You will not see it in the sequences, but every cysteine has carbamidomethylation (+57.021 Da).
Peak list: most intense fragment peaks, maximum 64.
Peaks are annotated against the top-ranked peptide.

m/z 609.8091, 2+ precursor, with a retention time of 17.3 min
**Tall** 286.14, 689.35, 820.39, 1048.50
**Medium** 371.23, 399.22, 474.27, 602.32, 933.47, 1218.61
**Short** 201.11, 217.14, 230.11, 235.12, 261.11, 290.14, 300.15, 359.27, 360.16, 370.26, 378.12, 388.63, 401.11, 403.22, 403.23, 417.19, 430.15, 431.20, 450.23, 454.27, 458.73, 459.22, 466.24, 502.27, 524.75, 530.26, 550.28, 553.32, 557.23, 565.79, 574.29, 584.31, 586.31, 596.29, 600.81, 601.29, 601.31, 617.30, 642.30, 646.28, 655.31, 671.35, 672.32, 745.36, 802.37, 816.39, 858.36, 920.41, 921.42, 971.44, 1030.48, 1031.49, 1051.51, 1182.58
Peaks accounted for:
* 290.14 = y2+
* 403.23 = y3+
* 474.27 = y4+
* 602.32 = y5+
* 689.35 = y6+
* 820.39 = y7+
* 933.47 = y8+
* 1048.50 = y9+
* 524.75 = y9++
* 574.29 = y10++
* 286.14 = b3+
* 399.22 = b4+
* 530.26 = b5+
* 617.30 = b6+
* 745.36 = b7+
* 816.39 = b8+
* 584.31 = y5-H2O+
* 671.35 = y6-H2O+
* 672.32 = y6-NH3+
* 802.37 = y7-H2O+
* 458.73 = y8-NH3++
* 1030.48 = y9-H2O+
* 1031.49 = y9-NH3+
* 565.79 = y10-NH3++
* 371.23 = a4+
* 502.27 = a5+
* 600.81 = p-H2O++
* 601.29 = p-NH3++
* 1218.61 = p+
* 300.15 = int. ALD
* 360.16 = int. DLM
* 601.31 = p-H2O++ M+1
Candidate: AVDLMSQALDR
P(correct): 0.99
Other candidates: none in contention
Matched intensity: 87%; Backbone bonds with an ion: 9 of 10; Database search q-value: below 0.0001; Protein's organism: Akkermansia muciniphila; Measured neutral mass: 1217.604 Da

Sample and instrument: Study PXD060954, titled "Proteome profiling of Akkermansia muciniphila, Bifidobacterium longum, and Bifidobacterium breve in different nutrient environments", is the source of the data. In terms of species, the sample is from Akkermansia muciniphila ATCC BAA-835. Experimental condition: strain: ATCC BAA-835; treatment: monoculture; medium: BHI base medium; material: cell pellet; time: 24 h. Cleavage enzyme: trypsin. Acquisition was done on timsTOF Pro.